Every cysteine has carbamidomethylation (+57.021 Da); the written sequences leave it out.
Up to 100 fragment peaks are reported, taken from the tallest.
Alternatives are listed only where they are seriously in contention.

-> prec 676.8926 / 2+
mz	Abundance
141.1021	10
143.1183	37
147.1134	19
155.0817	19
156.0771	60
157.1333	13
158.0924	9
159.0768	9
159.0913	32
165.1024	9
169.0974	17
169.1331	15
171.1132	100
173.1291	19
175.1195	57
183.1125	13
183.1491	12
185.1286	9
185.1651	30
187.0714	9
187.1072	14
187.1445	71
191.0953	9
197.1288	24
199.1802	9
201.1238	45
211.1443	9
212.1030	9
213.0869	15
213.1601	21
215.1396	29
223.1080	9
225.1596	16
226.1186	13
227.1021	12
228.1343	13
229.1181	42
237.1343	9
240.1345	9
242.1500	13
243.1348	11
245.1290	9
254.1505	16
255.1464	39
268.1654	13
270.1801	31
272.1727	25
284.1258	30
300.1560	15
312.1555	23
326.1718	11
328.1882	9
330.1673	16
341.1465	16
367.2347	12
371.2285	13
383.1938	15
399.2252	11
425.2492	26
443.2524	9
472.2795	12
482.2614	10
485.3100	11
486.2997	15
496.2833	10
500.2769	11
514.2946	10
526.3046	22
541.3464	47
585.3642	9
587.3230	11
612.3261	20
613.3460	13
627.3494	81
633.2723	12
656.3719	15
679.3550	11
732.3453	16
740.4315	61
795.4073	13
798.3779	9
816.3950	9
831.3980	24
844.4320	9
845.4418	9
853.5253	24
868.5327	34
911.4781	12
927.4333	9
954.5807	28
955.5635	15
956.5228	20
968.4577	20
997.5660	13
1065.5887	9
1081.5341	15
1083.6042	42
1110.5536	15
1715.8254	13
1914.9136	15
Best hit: VAVETLITTGLVH
Chance of being right: 99%
Other possibilities: none close
Chemical formula: C61H105N15O19
Mass error: -0.3 ppm
Share of listed intensity explained: 36%
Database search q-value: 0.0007
Source protein: S-adenosylmethionine synthase (metK, A0ABY3ZBU8)
Location: 40-52
Organism: Streptomyces rimosus
Peptide ends: one end was not made by the enzyme
What each peak is: 156.08 -> y1+, 255.15 -> y2+, 425.25 -> y4+, 526.30 -> y5+, 627.35 -> y6+, 740.43 -> y7+, 853.53 -> y8+, 954.58 -> y9+, 1083.60 -> y10+, 171.11 -> b2+, 270.18 -> b3+, 399.23 -> b4+, 500.28 -> b5+, 613.35 -> b6+, 237.13 -> y2-H2O+, 1065.59 -> y10-H2O+, 482.26 -> b5-H2O+, 143.12 -> a2+, 371.23 -> a4+, 472.28 -> a5+, 585.36 -> a6+, 300.16 -> internal AVE, 312.16 -> internal VET-H2O, 330.17 -> internal VET, 443.25 -> internal VETL

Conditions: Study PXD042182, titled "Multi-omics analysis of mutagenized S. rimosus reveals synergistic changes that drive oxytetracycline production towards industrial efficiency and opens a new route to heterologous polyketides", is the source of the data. Biological source: Streptomyces rimosus subsp. rimosus. Conditions of this sample: material: cells. The protease used was trypsin. Acquisition instrument: Q Exactive HF. Where isotope peaks gave a fragment's charge, it was converted to its singly charged m/z.